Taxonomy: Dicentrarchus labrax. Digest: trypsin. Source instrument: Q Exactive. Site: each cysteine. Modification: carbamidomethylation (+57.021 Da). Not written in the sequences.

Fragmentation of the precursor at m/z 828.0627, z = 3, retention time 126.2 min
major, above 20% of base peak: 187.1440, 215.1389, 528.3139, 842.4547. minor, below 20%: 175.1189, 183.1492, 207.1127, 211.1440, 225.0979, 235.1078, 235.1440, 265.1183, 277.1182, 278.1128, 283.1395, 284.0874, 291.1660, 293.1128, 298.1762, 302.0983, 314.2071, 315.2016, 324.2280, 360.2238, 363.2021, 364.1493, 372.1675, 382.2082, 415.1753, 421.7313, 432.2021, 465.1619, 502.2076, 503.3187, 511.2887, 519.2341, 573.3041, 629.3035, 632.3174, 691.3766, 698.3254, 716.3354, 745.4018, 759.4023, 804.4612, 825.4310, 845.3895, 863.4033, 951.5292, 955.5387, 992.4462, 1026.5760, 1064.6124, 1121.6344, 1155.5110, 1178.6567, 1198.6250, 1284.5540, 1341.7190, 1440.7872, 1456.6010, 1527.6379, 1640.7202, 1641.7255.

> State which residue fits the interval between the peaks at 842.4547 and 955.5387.
They sit 113.0840 apart, and that matches leucine or isoleucine (L/I) (residue mass 113.0841).

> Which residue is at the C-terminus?
Arginine, R.

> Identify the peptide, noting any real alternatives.
1. SHFSGLSFEYEGDAIPLLSPCR	0.99

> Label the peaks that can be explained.
* 842.4547 = y7
* 632.3174 = y5
* 992.4462 = b9
* 519.2341 = y4
* 183.1492 = internal IP-CO
* 1527.6379 = b14
* 314.2071 = internal LLS
* 211.1440 = internal IP
* 432.2021 = y3
* 629.3035 = b6
* 745.4018 = y6
* 421.7313 = y7²⁺
* 293.1128 = internal EY
* 1155.5110 = b10
* 415.1753 = y3-NH3
* 716.3354 = b7
* 225.0979 = b2
* 955.5387 = y8
* 1456.6010 = b13
* 1641.7255 = b15 isotope
* 465.1619 = internal YEGD
* 863.4033 = b8
* 1284.5540 = b11
* 1198.6250 = y11
* 372.1675 = b3
* 845.3895 = b8-H2O
* 1640.7202 = b15
* 698.3254 = b7-H2O
* 265.1183 = internal EY-CO
* 284.0874 = internal EGD-H2O
* 825.4310 = y7-NH3
* 175.1189 = y1
* 1026.5760 = y9
* 302.0983 = internal EGD
* 502.2076 = y4-NH3
* 324.2280 = internal IPL
* 235.1078 = internal FS
* 277.1182 = internal FE
* 298.1762 = internal LSP
* 207.1127 = internal FS-CO
* 364.1493 = internal SFE

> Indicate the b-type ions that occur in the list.
b2, b3, b6, b7, b8, b9, b10, b11, b13, b14 and b15.

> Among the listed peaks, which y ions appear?
y1, y3, y4, y5, y6, y7, y8, y9 and y11.